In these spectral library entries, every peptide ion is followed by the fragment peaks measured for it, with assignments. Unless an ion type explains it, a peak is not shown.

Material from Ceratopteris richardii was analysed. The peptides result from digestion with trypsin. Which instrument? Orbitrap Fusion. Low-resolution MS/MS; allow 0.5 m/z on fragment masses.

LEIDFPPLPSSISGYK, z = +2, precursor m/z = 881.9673
471.18 4 b4
573.18 11 y11++
589.99 6 a5
618.18 18 b5
619.13 7 b5 isotope
687.05 8 a6
715.09 7 b6
760.90 10 y14++
825.29 4 y15++
838.29 36 y8
839.32 9 y8 isotope
925.34 15 b8
926.22 5 b8 isotope
1048.25 12 y10
1109.42 3 b10
1145.34 100 y11
1146.36 65 y11 isotope
1292.40 8 y12
1293.32 8 y12 isotope
1407.38 3 y13
1408.45 3 y13 isotope
Estimated probability: 0.99

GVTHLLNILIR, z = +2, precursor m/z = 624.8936
288.29 9 y2
377.31 6 b4-H2O
395.20 12 b4
401.33 12 y3
480.30 16 a5
490.29 6 b5-H2O
496.53 68 y8++
508.32 47 b5
509.29 11 b5 isotope
514.32 8 y4
538.02 9 b10++ or y9-H2O++
547.01 74 y9++
615.58 84 p-H2O++
735.38 6 b7
741.44 100 y6
742.44 36 y6 isotope
848.55 10 b8
849.45 7 b8 isotope
854.61 63 y7
855.65 37 y7 isotope
961.51 13 b9
962.59 7 b9 isotope
991.55 16 y8
992.66 8 y8 isotope
1074.60 11 b10
Estimated probability: 0.99

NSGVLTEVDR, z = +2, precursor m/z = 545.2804
185.02 2 b2-NH3
202.04 9 b2
259.00 18 b3
289.99 5 y2
330.06 15 a4
340.02 3 b4-H2O
341.06 3 b4-NH3
358.06 41 b4
359.06 6 b4 isotope
389.04 7 y3
453.03 3 b5-H2O
454.02 6 b5-NH3
471.09 20 b5
472.07 5 b5 isotope
488.28 6 y9++
518.17 13 y4
536.39 95 p-H2O++
554.19 3 b6-H2O
572.15 5 b6
619.12 40 y5
620.11 13 y5 isotope
684.18 2 b7-NH3
701.23 3 b7
732.23 100 y6
733.21 46 y6 isotope
783.21 3 b8-NH3
800.20 5 b8
831.23 9 y7
832.28 4 y7 isotope
888.23 27 y8
889.22 13 y8 isotope
915.27 2 b9
Estimated probability: 0.99

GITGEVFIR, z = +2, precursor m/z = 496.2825
244.20 11 a3
435.18 20 y3
487.07 100 p-H2O++
534.49 10 y4
720.45 9 y6
821.42 20 y7
822.40 11 y7 isotope
Estimated probability: 0.90